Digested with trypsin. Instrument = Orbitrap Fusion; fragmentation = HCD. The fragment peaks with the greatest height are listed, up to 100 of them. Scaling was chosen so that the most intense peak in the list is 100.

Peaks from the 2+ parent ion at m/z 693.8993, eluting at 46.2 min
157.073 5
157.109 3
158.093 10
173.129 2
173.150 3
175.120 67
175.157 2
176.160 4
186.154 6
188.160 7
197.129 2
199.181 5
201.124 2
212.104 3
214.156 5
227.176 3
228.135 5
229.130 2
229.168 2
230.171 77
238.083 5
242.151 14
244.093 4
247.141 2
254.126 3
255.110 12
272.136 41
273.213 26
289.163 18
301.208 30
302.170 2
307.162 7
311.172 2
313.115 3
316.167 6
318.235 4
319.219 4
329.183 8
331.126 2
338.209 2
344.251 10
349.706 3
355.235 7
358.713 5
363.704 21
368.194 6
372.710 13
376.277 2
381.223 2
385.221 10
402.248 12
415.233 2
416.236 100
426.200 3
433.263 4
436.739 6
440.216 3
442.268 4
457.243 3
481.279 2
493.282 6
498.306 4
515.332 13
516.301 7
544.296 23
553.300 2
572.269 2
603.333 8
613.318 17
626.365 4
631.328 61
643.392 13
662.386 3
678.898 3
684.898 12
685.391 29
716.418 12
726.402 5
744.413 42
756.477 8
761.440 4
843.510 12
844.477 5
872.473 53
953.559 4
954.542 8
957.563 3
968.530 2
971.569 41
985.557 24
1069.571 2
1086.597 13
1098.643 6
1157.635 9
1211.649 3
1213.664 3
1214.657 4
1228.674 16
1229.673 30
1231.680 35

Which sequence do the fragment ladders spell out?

For the precursor at m/z 693.8993 in charge state 2+, the neutral mass is 1385.784 Da.

y ladder, starting at 19.018 for water plus a proton, read from the C-terminus:
y1 175.120: +156.102 = R
y2 289.163: +114.043 = N
y3 402.248: +113.085 = L/I
y4 515.332: +113.084 = L/I
y5 643.392: +128.060 = Q
y6 756.477: +113.085 = L/I
y7 843.510: +87.033 = S
y8 971.569: +128.059 = Q
y9 1086.597: +115.028 = D
MH+ - last y ion: 300.19 = A with the terminal +229.16

b ladder as read from the N-terminus, with a proton (1.007) as the base:
b1 301.208: +300.201 = A with the terminal +229.16
b2 416.236: +115.028 = D
b3 544.296: +128.060 = Q
b4 631.328: +87.032 = S
b5 744.413: +113.085 = L/I
b6 872.473: +128.060 = Q
b7 985.557: +113.084 = L/I
b8 1098.643: +113.086 = L/I
From the end of the b ladder to the whole peptide (MH+, less water): 270.14 = a gap that fits N + R (order open)

With a calculated mass of 1385.783 Da, [TMT6plex]-ADQSIQLINR is the matched peptide. Telling L from I takes more than these masses.

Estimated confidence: confident
Peak annotations:
y1-H2O: 157.109
y1-NH3: 158.093
internal SI-CO: 173.129
y1: 175.120
internal LI-CO: 199.181
internal SI: 201.124
internal IQ-CO: 214.156
internal LI: 227.176
internal IN: 228.135
whole tag: 230.171
internal IQ: 242.151
internal DQ: 244.093
y2-NH3: 272.136
a1: 273.213
y2: 289.163
b1: 301.208
internal QSI-H2O: 311.172
internal DQS-H2O: 313.115
internal QSI: 329.183
internal DQS: 331.126
internal IQL: 355.235
y3-NH3: 385.221
y3: 402.248
b2: 416.236
internal SIQL: 442.268
internal QSIQ: 457.243
y4-NH3: 498.306
y4: 515.332
a3: 516.301
b3: 544.296
a4: 603.333
b4-H2O: 613.318
y5-NH3: 626.365
b4: 631.328
y5: 643.392
prec-H2O 2+: 684.898
prec-NH3 2+: 685.391
a5: 716.418
b5-H2O: 726.402
b5: 744.413
y6: 756.477
y7: 843.510
a6: 844.477
b6: 872.473
y8-H2O: 953.559
y8-NH3: 954.542
a7: 957.563
b7-NH3: 968.530
y8: 971.569
b7: 985.557
y9-NH3: 1069.571
y9: 1086.597
b8: 1098.643